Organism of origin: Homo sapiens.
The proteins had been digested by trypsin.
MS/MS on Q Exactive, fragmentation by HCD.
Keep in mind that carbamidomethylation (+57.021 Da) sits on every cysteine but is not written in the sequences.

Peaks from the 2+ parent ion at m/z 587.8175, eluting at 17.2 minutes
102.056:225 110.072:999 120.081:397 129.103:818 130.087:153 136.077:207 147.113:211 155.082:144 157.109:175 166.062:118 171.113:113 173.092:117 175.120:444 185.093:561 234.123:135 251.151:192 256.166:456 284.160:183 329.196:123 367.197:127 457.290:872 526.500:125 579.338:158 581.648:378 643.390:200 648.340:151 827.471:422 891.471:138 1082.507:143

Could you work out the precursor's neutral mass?
The calculation (m/z − 1.00728) × 2 returns 1173.620 Da.

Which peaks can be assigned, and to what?
457.290 (y4), 129.103 (y1-H2O), 185.093 (b2), 256.166 (a3), 827.471 (y8-CH4SO), 147.113 (y1), 643.390 (y6), 284.160 (b3), 130.087 (y1-NH3), 891.471 (y8), 367.197 (b4-H2O)

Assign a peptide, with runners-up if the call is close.
[+42.0106]-AAVTM[+15.9949]SVPGRK [0.99]

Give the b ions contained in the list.
b2 and b3.

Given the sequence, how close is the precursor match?
Theory gives m/z 587.8161; the error is then +2.4 ppm.

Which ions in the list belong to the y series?
y1, y4, y6 and y8.